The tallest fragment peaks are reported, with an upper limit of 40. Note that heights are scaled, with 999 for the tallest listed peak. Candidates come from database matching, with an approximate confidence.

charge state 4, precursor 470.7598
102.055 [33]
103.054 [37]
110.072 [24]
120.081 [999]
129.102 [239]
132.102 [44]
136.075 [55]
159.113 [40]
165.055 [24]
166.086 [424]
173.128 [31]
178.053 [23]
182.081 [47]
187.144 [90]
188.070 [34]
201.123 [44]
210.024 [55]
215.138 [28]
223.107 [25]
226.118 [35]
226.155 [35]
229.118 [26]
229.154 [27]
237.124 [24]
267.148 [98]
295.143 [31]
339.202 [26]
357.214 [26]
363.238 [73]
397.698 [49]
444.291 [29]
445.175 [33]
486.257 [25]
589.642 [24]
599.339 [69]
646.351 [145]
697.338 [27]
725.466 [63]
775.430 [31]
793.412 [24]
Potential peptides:
1. LDKLEPSKITKFENAF, 90%
Formula: C87H138N20O26; Monoisotopic mass: 1879.0091 Da; Share of listed intensity explained: 57%; Bonds covered: 6 of 15; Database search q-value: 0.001; Source protein: ATP synthase F(1) complex subunit alpha, mitochondrial (ATP5F1A, P25705); Residues: 496-511; Species: Homo sapiens; Observed mass: 1879.010 Da
Ion assignments: 166.086 (y1), 237.124 (y2), 589.642 (y15^3+), 229.118 (b2), 357.214 (b3), 599.339 (b5), 339.202 (b3-H2O), 201.123 (a2), 187.144 (IT-CO internal), 215.138 (IT internal), 486.257 (DKLE internal), 102.055 (imm(E)), 120.081 (imm(F))

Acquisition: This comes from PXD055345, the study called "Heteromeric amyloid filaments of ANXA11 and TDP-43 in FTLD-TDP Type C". organism=Homo sapiens. The sample: material: prefrontal cortex, sarkosyl-insoluble filament extract; clinical group: FTLD-TDP type C; extract: sarkosyl-insoluble, chymotrypsin digest; fraction: 1. Proteins were cut into peptides with chymotrypsin. Instrument: Q Exactive Plus; fragmentation: HCD.